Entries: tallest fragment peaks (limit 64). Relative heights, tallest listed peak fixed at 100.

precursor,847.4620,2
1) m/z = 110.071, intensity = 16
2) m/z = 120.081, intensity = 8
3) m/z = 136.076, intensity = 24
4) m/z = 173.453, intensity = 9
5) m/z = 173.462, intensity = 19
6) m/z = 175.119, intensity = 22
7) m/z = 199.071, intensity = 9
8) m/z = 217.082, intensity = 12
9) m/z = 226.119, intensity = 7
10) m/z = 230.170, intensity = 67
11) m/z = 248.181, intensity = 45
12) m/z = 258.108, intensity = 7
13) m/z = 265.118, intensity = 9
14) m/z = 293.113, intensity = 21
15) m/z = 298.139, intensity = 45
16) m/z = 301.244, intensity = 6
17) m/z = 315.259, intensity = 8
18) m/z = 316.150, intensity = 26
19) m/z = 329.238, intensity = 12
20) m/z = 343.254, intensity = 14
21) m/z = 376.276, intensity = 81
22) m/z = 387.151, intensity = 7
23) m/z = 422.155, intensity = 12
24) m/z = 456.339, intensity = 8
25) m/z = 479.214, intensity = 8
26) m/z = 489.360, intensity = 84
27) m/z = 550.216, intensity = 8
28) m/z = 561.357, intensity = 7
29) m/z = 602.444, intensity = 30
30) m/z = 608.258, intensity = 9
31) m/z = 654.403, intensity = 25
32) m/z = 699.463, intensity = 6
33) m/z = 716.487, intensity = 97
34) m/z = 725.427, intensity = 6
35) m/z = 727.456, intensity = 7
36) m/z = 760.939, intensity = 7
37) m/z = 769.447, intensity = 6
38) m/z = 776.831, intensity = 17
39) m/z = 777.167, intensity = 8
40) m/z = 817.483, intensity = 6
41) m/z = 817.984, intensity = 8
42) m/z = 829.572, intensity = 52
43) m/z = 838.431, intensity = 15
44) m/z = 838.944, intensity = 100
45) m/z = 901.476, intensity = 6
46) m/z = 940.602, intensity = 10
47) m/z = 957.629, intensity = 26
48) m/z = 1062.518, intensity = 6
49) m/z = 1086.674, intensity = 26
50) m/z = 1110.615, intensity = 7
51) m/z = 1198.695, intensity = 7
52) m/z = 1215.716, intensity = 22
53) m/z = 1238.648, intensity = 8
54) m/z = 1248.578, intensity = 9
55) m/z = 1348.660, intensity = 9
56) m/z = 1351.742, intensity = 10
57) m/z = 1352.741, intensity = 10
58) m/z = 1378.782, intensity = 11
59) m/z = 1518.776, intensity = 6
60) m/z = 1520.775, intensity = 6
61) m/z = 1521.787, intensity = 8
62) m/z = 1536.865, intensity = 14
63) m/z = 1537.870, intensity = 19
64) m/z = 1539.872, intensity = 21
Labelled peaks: immonium Y (136.076), b2-H2O (199.071), b2 (217.082), cleaved tag (230.170), int EQ (258.108), int YE-CO (265.118), int YE (293.113), b3-H2O (298.139), b3 (316.150), y1 (376.276), int EEQ (387.151), int YEE (422.155), b4 (479.214), y2 (489.360), int YEEQ (550.216), y3 (602.444), b5 (608.258), y4-NH3 (699.463), y4 (716.487), y5 (829.572), precursor-NH3++ (838.944), y6-NH3 (940.602), y6 (957.629), y7 (1086.674), y8-NH3 (1198.695), y8 (1215.716), y9 (1378.782)
Potential peptides: {"DTVYEEQINILK(tmt)": "near certain"}
Modifications: a TMT 6/10/11-plex tag on K12; Calculated monoisotopic mass: 1692.9137 Da; Error: -2.5 ppm; Matched intensity: 66%; Protein match: Unconventional myosin-Vb (MYO5B, Q9ULV0); Protein positions: 570-581

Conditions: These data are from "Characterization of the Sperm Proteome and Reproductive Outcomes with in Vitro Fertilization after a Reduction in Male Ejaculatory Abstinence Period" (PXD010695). The sample was obtained from Homo sapiens. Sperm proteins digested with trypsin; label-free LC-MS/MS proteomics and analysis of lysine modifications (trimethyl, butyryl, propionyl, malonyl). Sample details: material: sperm from semen; clinical group: normal. The digest was prepared with trypsin. Fragmentation: HCD; instrument: Orbitrap Fusion.